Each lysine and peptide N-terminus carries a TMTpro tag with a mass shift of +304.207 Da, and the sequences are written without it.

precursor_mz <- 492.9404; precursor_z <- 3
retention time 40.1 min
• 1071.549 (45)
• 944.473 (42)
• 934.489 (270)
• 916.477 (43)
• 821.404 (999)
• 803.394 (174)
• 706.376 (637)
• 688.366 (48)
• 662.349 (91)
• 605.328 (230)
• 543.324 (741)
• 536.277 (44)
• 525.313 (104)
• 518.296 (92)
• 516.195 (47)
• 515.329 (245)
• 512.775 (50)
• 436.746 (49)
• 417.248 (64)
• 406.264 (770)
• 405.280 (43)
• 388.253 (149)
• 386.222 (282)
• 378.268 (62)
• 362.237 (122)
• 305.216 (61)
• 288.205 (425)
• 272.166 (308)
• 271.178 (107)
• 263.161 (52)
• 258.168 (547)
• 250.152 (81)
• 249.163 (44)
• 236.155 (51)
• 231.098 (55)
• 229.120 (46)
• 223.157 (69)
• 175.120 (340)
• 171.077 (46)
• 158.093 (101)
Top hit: THIDTSTELR
Assignment confidence: 0.99
Calculated monoisotopic mass: 1475.7905 Da
Error: +6.0 ppm
Organism: Mus musculus
Precursor neutral mass: 1475.799 Da
Residues whose order the peaks leave open: none
Ions assigned: y1-NH3+ (158.09), y1+ (175.12), internal ID (229.12), internal TE (231.10), b2-H2O++ (263.16), y2-NH3+ (271.18), b2++ (272.17), y2+ (288.21), tag ion (305.22), a1+ (378.27), b4++ (386.22), b1+ (406.26), y3+ (417.25), b5++ (436.75), a2+ (515.33), y4+ (518.30), b2-H2O+ (525.31), y9++ (536.28), b2+ (543.32), y5+ (605.33), y6-H2O+ (688.37), y6+ (706.38), y7-H2O+ (803.39), y7+ (821.40), y8-H2O+ (916.48), y8+ (934.49), y9+ (1071.55)

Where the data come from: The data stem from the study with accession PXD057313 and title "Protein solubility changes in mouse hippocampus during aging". The sample under study is from Mus musculus. Sample conditions: run type: fraction series; material: hippocampus; fraction: 27. The enzyme used for digestion was trypsin. These are HCD spectra acquired on Orbitrap Exploris 480.